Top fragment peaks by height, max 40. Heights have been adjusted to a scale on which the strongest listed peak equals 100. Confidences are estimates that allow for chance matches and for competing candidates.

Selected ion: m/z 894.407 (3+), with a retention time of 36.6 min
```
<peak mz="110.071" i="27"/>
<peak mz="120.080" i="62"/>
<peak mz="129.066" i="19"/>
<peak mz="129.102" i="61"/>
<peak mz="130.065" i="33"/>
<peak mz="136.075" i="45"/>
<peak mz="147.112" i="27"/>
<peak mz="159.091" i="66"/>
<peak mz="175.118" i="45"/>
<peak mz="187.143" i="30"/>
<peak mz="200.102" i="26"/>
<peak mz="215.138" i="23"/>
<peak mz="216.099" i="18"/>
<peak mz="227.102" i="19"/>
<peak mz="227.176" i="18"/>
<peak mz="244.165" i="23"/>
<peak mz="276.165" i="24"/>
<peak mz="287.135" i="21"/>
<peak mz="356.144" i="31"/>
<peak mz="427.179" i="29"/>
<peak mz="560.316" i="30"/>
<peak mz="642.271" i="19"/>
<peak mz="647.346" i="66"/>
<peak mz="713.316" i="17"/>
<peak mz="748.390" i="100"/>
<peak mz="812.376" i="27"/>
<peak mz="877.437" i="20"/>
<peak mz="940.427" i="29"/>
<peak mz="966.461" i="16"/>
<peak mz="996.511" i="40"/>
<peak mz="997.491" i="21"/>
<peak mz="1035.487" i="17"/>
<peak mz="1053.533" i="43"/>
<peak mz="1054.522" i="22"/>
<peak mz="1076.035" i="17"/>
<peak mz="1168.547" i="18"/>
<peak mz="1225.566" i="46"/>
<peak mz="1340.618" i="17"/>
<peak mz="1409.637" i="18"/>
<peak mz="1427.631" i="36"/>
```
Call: AGASPEEAVQWESDGNGTFTSGNITR
Confidence: confident, 99%
Mods: none | Theoretical neutral mass: 2680.2001 Da | Explained intensity: 65% | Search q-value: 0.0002 | Observed mass: 2680.199 Da | Residues whose order the peaks leave open: A1-G2, P5-E7, W11-N16, T18-F19, G22-I24
Fragment matches: y7+ = 748.390, imm W = 159.091, y6+ = 647.346, imm F = 120.080, y1+ = 175.118, y10+ = 1053.533, y9+ = 996.511, int. PEE = 356.144, int. IT-CO = 187.143, y5+ = 560.316, b10+ = 940.427, int. PEEA = 427.179, b9+ = 812.376, b3+ = 200.102, y2+ = 276.165, int. IT = 215.138, b4+ = 287.135, y8-H2O+ = 877.437, b2+ = 129.066, int. PE = 227.102, b7+ = 642.271, y14-NH3+ = 1409.637, int. GAS = 216.099, b8+ = 713.316

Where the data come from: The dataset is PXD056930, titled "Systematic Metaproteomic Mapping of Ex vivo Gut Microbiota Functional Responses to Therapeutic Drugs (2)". Proteins were subjected to digestion with trypsin. Recorded with HCD fragmentation (instrument: Orbitrap Exploris 480).